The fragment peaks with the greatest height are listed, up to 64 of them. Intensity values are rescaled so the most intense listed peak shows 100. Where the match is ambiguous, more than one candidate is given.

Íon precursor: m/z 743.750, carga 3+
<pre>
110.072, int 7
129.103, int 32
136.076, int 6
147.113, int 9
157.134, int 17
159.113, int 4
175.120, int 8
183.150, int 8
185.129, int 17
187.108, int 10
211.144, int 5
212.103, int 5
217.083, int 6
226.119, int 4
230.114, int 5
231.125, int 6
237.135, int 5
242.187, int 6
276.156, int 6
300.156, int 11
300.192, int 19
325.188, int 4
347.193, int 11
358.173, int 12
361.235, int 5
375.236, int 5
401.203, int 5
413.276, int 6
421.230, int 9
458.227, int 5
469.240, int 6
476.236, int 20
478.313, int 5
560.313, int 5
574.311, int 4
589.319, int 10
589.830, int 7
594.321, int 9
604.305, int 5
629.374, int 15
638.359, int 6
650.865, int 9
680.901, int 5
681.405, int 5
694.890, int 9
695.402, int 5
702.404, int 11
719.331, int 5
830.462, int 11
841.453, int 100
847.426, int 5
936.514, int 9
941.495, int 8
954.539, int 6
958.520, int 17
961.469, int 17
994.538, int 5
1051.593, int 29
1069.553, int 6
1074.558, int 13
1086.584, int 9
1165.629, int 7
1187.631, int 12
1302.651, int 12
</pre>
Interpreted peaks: y1+ 175.120, y5+ 629.374, y7+ 841.453, y7++ 421.230, y8+ 954.539, y9+ 1051.593, y10+ 1165.629, y17++ 994.538, b2+ 242.187, b4+ 478.313, b8+ 936.514, b10++ 589.830, b11++ 638.359, b12++ 694.890, y10-H2O++ 574.311, b3-H2O+ 361.235, int(NPL) 325.188, imm H 110.072
Potential peptides:
* LKHVETEVKNPLPDVQNIR: confident
Modified residues: none
Molecular formula: C98H165N29O30
Matched intensity: 36%
Backbone bonds with an ion: 9 of 18
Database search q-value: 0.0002
Source protein: Microtubule-associated protein futsch-like (LOC116298974, A0A6P8ICI1)
Residues: 96-114
Order not fixed by the main ion series: L1-K2, H3-V4, E5-V8, P13-D14, V15-I18
Probable co-eluting peptide: LADTQQQLIEAEK/2 at m/z 743.89, with y1+ 147.113, b2+ 185.129, y2+ 276.156, b3+ 300.156, y3+ 347.193, b4+ 401.203, y4+ 476.236, y5+ 589.319, y6+ 702.404, y7+ 830.462, y8+ 958.520, y9+ 1086.584, y10+ 1187.631, y11+ 1302.651

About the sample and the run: Species sampled: Actinia fragacea. Sample details: extract: SDT buffer protein extract, trypsin digest. The digestion used trypsin. MS instrument: Q Exactive HF | fragmentation: HCD.